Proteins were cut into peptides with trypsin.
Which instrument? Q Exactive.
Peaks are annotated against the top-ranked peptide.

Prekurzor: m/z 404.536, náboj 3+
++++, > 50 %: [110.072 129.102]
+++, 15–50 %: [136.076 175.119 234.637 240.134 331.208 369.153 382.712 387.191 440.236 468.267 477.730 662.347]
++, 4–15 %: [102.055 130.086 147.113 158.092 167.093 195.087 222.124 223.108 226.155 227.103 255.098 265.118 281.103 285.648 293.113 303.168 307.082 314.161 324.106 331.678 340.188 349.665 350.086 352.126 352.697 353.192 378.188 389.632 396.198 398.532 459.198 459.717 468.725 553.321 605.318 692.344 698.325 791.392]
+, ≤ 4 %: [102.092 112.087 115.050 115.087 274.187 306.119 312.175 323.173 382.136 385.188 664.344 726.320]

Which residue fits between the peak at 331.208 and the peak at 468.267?
The residue matching the gap of 137.059 is histidine (H), residue mass 137.059.

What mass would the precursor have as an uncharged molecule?
It comes to 1210.586 Da, via (m/z − 1.00728) × 3.

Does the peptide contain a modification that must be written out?
Nope.

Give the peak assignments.
175.119 [y1]; 274.187 [y2]; 331.208 [y3]; 468.267 [y4]; 234.637 [y4²⁺]; 303.168 [y5²⁺]; 662.347 [y6]; 331.678 [y6²⁺]; 791.392 [y7]; 396.198 [y7²⁺]; 477.730 [y8²⁺]; 158.092 [y1-NH3]; 387.191 [y7-H2O²⁺]; 468.725 [y8-H2O²⁺]; 240.134 [b2-H2O]; 726.320 [b6-H2O]; 102.055 [a1]; 398.532 [precursor-H2O³⁺]; 167.093 [internal GH-CO]; 195.087 [internal GH]; 265.118 [internal YE-CO]; 293.113 [internal YE]; 110.072 [imm. H]; 112.087 [imm. R-NH3]; 136.076 [imm. Y]

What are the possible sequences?
EKYEGHHGVR [99%]